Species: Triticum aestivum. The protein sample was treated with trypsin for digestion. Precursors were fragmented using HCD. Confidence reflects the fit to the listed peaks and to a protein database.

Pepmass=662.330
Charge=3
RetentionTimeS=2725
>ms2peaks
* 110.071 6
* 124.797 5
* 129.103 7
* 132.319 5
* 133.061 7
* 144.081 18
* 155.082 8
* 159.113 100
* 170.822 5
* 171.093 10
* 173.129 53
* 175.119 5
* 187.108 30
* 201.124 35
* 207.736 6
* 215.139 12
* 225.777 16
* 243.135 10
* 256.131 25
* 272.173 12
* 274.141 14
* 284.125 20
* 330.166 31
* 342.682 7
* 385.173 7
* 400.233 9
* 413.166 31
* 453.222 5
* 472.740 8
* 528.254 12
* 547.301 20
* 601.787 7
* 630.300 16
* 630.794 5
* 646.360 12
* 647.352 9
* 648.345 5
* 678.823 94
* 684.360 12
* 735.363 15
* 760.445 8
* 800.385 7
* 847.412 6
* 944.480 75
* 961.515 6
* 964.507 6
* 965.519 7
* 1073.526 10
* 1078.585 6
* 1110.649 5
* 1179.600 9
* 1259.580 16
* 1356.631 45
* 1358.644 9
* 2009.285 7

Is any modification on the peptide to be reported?
Modifications to report: none.

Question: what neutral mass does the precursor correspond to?
The value is 1983.968 Da, the product of (m/z − 1.00728) and 3.

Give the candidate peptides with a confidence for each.
SVSIELPGEEPYHFQPR, probability 0.99

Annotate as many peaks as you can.
- 110.07: imm(H)
- 155.08: int. PG
- 159.11: a(2)
- 173.13: int. SI-CO
- 175.12: y(1)
- 187.11: b(2)
- 201.12: int. SI
- 215.14: int. IE-CO
- 243.14: int. IE
- 256.13: b(3)-H2O
- 272.17: y(2)
- 274.14: b(3)
- 284.13: int. PGE
- 330.17: int. SIE
- 342.68: y(5)(2+)
- 400.23: y(3)
- 413.17: int. PGEE
- 472.74: y(7)(2+)
- 528.25: y(8)-H2O(2+)
- 547.30: y(4)
- 601.79: y(9)(2+)
- 630.30: y(10)(2+)
- 678.82: y(11)(2+)
- 684.36: y(5)
- 735.36: y(12)(2+)
- 847.41: y(6)
- 944.48: y(7)
- 1073.53: y(8)
- 1259.58: y(10)
- 1356.63: y(11)

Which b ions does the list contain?
b2 and b3.

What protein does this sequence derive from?
Protein SGT1 homolog (A0A3B6GRW0), residues 260 to 276; it is shared, with other genes numbering 10.

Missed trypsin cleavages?
No.

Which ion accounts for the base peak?
Peak m/z 159.113 -> a(2): the first 2 residues (SV), charge 1+, minus CO.